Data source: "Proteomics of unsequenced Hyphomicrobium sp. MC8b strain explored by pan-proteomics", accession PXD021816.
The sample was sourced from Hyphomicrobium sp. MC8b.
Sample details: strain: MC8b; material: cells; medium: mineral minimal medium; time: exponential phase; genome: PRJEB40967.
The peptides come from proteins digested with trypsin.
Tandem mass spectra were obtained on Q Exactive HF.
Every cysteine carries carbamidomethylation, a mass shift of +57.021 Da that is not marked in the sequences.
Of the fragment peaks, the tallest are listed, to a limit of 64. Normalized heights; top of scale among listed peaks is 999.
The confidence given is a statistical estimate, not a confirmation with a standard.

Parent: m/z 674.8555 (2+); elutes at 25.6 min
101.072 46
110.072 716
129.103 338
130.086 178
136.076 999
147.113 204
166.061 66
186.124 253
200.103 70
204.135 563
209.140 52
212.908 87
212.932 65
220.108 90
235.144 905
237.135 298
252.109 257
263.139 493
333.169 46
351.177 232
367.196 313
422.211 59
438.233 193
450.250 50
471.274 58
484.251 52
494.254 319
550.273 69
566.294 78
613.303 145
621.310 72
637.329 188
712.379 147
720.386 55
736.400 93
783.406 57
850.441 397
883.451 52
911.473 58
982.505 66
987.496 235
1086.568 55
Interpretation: YVVHNVAQAYGK (confident, 99%)
PTMs: none | Chemical formula: C62H93N17O17 | Monoisotopic mass: 1347.6935 Da | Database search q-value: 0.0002 | Precursor neutral mass: 1347.696 Da | Residues whose order the peaks leave open: Y1-V2
Assignments: 147.113 = y1; 204.135 = y2; 367.196 = y3; 438.233 = y4; 566.294 = y5; 637.329 = y6; 736.400 = y7; 850.441 = y8; 987.496 = y9; 494.254 = y9++; 1086.568 = y10; 263.139 = b2; 613.303 = b5; 712.379 = b6; 783.406 = b7; 911.473 = b8; 982.505 = b9; 129.103 = y1-H2O; 130.086 = y1-NH3; 186.124 = y2-H2O; 235.144 = a2; 200.103 = int. AQ; 209.140 = int. VH-CO; 237.135 = int. VH; 252.109 = int. HN; 351.177 = int. VHN; 422.211 = int. HNVA; 101.072 = imm Q; 110.072 = imm H; 136.076 = imm Y